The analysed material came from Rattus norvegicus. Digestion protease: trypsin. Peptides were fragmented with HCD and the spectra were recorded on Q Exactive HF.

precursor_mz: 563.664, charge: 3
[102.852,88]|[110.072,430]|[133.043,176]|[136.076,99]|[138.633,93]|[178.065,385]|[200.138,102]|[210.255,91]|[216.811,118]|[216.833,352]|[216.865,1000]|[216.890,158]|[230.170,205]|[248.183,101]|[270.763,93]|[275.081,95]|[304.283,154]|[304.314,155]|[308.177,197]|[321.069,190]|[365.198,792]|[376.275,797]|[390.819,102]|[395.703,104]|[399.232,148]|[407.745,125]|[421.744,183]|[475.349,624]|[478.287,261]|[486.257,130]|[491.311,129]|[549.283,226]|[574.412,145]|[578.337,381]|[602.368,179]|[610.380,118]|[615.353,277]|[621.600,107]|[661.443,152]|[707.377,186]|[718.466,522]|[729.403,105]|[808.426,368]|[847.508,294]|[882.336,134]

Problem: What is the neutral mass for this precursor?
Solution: (m/z − 1.00728) × 3 = 1687.970 Da.

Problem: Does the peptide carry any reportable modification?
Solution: Yes, the following: a TMT 6/10/11-plex tag on the N-terminus and a TMT 6/10/11-plex tag on K11.

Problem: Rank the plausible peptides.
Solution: [TMT6plex]-TFHNLEGSVVK[TMT6plex] [very high, 99%]

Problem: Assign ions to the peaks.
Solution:
immonium H 110.072
tag ion 230.170
b3^2 308.177
b4^2 365.198
y1 376.275
b5^2 421.744
y2 475.349
b2 478.287
b6^2 486.257
b8-H2O^2 549.283
y3 574.412
b3 615.353
y4 661.443
y5 718.466
y6 847.508

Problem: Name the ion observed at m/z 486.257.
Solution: The peak at m/z 486.257 is the ion b6^2, which here means the first 6 residues (TFHNLE), charge 2+.

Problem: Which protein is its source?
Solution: Endoplasmic reticulum metallopeptidase 1 (Ermp1, Q6UPR8), residues 688 to 698; the same sequence is also encoded elsewhere (other genes: 1).